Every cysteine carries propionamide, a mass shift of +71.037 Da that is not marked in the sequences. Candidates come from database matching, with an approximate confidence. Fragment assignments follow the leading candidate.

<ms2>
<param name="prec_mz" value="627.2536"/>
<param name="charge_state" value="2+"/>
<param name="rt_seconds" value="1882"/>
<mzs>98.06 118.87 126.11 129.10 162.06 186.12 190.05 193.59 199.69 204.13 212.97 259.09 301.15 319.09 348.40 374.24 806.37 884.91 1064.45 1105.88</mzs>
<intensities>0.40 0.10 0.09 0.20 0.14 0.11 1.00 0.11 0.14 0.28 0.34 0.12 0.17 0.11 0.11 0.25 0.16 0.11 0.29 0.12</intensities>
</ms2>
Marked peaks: y2 +GK 204.13, y4 +GL 374.24, y7 +EEC 806.37, y9 +EE 1064.45, b1 +[Acetyl]-M[Oxidation] 190.05, b2 +E 319.09, y1-H2O 129.10, y2-H2O 186.12, a1 162.06, EE internal 259.09
Interpretation: [Acetyl]-M[Oxidation]EEEECGLGK
Posterior probability: 0.99
Calculated monoisotopic mass: 1252.4952 Da
Mass error: -2.0 ppm
Share of listed intensity explained: 61%
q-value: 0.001
From protein: Adenosine 5'-monophosphoramidase HINT3 (HINT3, Q2YDJ4)
Residues: 2-11
Species: Bos taurus
Stretches of unproven order: E4-C6, G7-L8, G9-K10

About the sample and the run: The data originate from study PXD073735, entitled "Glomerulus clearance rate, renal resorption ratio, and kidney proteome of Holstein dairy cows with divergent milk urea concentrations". Derived from Bos taurus. Conditions of this sample: strain: German Holstein; material: kidney cortex and medulla; medium: total mixed ration, 15% crude protein. Digestion was done with trypsin. Acquired on Q Exactive HF.